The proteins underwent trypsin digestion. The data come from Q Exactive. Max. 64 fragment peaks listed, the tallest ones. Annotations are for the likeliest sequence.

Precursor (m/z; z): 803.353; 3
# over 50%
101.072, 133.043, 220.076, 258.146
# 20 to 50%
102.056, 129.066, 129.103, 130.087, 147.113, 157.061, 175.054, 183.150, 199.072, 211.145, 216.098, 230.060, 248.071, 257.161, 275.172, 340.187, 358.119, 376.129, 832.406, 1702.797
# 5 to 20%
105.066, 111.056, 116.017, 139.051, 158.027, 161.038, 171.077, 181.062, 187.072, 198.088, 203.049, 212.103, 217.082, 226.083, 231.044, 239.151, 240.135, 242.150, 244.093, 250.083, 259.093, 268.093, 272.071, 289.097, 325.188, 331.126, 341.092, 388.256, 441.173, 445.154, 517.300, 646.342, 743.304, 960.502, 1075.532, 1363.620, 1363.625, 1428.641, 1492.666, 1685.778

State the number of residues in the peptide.
Residues: 20.

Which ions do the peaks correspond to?
y(1)+ +K (147.113); y(2)+ +Q (275.172); y(3)+ +L (388.256); y(4)+ +E (517.300); y(5)+ +E (646.342); y(7)+ +GE (832.406); y(8)+ +K (960.502); y(9)+ +D (1075.532); y(11)+ +C[+57.0215]Q (1363.620); y(12)+ +E (1492.666); y(14)+ +PL (1702.797); b(2)+ +C[+57.0215]S (248.071); b(3)+ +Q (376.129); y(1)-H2O+ (129.103); y(1)-NH3+ (130.087); y(2)-H2O+ (257.161); y(2)-NH3+ (258.146); y(14)-NH3+ (1685.778); b(2)-H2O+ (230.060); b(3)-H2O+ (358.119); b(4)-H2O+ (445.154); a(1)+ (133.043); a(2)+ (220.076); int. PL-CO (183.150); int. GE (187.072); int. SQ-H2O (198.088); int. SE-H2O (199.072); int. PL (211.145); int. NP (212.103); int. SQ (216.098); int. SE (217.082); int. EN-H2O (226.083); int. LQ (242.150); int. EN (244.093); int. EE (259.093); int. C[+57.0215]Q (289.097); int. NPL (325.188); int. SEN (331.126); int. PLE (340.187); int. PLEC[+57.0215]QD (743.304); immonium Q (101.072); immonium E (102.056)

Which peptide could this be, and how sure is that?
C[+57.0215]SQSENPLEC[+57.0215]QDKGEEELQK [0.99]